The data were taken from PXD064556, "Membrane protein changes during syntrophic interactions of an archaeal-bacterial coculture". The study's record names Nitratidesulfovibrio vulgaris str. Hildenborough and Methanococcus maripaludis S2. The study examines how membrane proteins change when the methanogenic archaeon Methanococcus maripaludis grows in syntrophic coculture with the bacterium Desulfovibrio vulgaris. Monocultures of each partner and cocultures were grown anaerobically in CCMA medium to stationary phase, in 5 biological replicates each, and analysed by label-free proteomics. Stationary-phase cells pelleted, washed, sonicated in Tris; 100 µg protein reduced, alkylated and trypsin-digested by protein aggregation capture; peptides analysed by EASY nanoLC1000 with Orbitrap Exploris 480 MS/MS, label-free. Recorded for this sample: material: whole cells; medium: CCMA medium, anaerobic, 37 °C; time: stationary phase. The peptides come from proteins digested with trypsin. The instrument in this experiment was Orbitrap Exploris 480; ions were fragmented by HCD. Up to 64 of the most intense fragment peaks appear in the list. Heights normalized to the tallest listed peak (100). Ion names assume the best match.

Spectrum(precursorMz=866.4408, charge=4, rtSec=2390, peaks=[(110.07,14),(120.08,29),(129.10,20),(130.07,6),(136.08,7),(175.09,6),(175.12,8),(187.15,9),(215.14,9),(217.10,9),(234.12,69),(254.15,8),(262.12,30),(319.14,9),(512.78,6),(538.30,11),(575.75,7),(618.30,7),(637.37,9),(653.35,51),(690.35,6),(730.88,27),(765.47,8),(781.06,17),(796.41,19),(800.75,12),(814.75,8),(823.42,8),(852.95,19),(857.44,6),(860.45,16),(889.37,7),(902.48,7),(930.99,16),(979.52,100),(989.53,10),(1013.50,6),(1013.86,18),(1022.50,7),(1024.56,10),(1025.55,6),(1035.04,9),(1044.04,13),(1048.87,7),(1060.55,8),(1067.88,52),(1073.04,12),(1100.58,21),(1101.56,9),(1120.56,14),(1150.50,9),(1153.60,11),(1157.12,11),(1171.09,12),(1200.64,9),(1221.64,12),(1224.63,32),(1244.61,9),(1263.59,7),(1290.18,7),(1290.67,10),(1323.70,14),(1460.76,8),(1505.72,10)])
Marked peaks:
ion	m/z
immonium H	110.07
immonium F	120.08
immonium Y	136.08
y1	175.12
a2	234.12
internal PGV	254.15
b2	262.12
b3	319.14
y9^2+	512.78
y4	538.30
b9^2+	575.75
y5	637.37
y18^3+	653.35
y13^2+	730.88
y6	765.47
y14^2+	796.41
y15^2+	852.95
y23^3+	860.45
y16^2+	902.48
y17^2+	930.99
y18^2+	979.52
y9	1024.56
y19-H2O^2+	1035.04
y19^2+	1044.04
y27^3+	1048.87
y28^3+	1067.88
y20^2+	1100.58
b9	1150.50
y10	1153.60
y21^2+	1157.12
y22^2+	1221.64
y11	1224.63
b10	1263.59
y23^2+	1290.18
y12	1323.70
y13	1460.76
b12	1505.72
Putative peptide: NFGSW[Oxidation]LYHEILEPGVLMHVAESGDKVYTVR [fairly confident]; or NFGSWLYH[Oxidation]EILEPGVLMHVAESGDKVYTVR [doubtful]
Modified residues: oxidation on W5
Chemical formula: C158H236N40O46S
Mass error: +7.6 ppm
Explained intensity: 73%
Source protein: Sulfite reductase, dissimilatory-type subunit beta (dsvB, P45575)
Protein positions: 37-66
Organism: Nitratidesulfovibrio vulgaris
Neutral mass: 3461.734 Da